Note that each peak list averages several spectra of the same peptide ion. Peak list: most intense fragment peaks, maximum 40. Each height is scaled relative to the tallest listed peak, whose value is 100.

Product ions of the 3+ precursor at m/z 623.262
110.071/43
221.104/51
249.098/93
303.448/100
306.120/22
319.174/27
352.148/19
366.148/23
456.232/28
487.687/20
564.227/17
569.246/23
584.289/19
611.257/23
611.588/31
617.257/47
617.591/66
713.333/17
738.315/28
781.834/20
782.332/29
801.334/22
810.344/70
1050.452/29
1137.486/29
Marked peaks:
319.174 → y3 +GSR
456.232 → y4 +H
584.289 → y5 +Q
713.333 → y6 +E
1050.452 → y9 +SSY
1137.486 → y10 +S
569.246 → y10++
738.315 → y14++
781.834 → y15++ +S
810.344 → y16++ +G
249.098 → b2 +Q[Gln->pyro-Glu]H
306.120 → b3 +G
366.148 → b8++
801.334 → y16-H2O++
487.687 → b11-H2O++
221.104 → a2
617.257 → prec-H2O+++
617.591 → prec-NH3+++
110.071 → imm(H)
782.332 → y15++ M+1
Matches:
1. Q[Gln->pyro-Glu]HGSGSGHSSSYEQHGSR - 0.99
Monoisotopic mass: 1866.7630 Da

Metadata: Source organism: Escherichia coli. Acquired with HCD fragmentation.